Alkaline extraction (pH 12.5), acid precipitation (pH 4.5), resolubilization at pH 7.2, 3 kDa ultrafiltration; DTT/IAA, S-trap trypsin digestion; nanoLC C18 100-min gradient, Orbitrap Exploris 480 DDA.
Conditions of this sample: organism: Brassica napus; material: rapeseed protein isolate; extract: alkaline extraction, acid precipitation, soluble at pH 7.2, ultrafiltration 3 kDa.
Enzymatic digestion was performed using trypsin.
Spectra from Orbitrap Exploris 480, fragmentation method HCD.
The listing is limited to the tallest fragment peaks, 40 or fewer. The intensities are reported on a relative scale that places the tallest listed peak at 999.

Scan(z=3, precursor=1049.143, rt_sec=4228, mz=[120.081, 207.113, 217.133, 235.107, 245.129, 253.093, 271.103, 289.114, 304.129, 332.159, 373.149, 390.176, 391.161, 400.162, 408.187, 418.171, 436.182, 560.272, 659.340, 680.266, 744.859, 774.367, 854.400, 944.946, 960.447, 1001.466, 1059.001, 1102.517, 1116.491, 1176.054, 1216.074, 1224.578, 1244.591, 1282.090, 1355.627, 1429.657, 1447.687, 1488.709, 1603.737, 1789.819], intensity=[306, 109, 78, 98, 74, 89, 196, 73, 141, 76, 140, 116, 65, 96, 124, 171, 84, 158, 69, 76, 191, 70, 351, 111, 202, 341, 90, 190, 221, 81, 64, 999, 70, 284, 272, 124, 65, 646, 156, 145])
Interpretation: GGSSFFDPFSLDVWDPFKDFPSSSSFSR 99%
Modifications: none; Monoisotopic mass: 3144.4141 Da; Explained intensity: 80%; Bond coverage: 14 of 27; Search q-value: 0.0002; Precursor neutral mass: 3144.407 Da; Order not shown by the fragments: G1-S4, F6-D7, L11-D12, P16-F17, P21-R28
Peaks accounted for:
1224.58: y21^2+
1488.71: y13
854.40: y8
1001.47: y9
120.08: imm. F
1355.63: y23^2+
1116.49: y10
271.10: b4-H2O
744.86: y13^2+
1102.52: y19^2+
418.17: b5-H2O
560.27: internal-PFSLD
1603.74: y14
1789.82: y15
408.19: a5
944.95: y16^2+
207.11: internal-SF-CO
235.11: internal-SF
1059.00: y18^2+
436.18: b5
1176.05: y20^2+
217.13: internal-PF-CO
680.27: b7-H2O
332.16: internal-PFS
245.13: internal-PF
289.11: b4
1244.59: y11
659.34: internal-PFSLDV
1216.07: y21-NH3^2+